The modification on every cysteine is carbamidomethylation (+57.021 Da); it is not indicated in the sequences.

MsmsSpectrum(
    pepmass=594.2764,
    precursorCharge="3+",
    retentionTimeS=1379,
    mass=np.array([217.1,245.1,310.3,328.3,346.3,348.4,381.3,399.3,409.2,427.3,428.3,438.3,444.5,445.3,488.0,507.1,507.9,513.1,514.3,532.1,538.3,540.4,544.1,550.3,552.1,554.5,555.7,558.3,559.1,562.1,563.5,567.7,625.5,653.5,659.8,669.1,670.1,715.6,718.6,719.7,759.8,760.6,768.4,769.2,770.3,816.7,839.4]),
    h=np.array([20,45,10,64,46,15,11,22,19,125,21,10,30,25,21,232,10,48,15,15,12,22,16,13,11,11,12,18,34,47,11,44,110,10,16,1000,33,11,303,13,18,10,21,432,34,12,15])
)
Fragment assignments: 540.4 is y5, 444.5 is y8^2+ +PHI, 567.7 is y10^2+ +CS, 625.5 is y11^2+ +D, 669.1 is y12^2+ +S, 718.6 is y13^2+ +V, 769.2 is y14^2+ +T, 245.1 is b2 +DE, 346.3 is b3 +T, 507.1 is y14-18^3+, 328.3 is b3-18, 427.3 is b4-18, 217.1 is a2, 428.3 is b4-18 isotope
First choice: DETVSDCSPHIANIGR(+10.01)
Chance of being right: 99%
PTMs: a heavy SILAC label on R16
Molecular formula: C65[13C]6H115N19[15N]4O28S
Explained intensity: 81%
From protein: F-actin-capping protein subunit beta (Capzb, P47757)
Residues: 200-215
Organism: Mus musculus
Order not shown by the fragments: D1-E2, C7-S8, P9-I11, A12-R16

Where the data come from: Taxon: Mus musculus. Conditions of this sample: material: embryonic stem cells; silac mix: empty vector IP (light) vs Tet1 FLAG IP (heavy). Cleavage enzyme: trypsin. The instrument was LTQ Orbitrap Velos, and the fragmentation method was CID. Fragment m/z values are accurate only to about 0.5.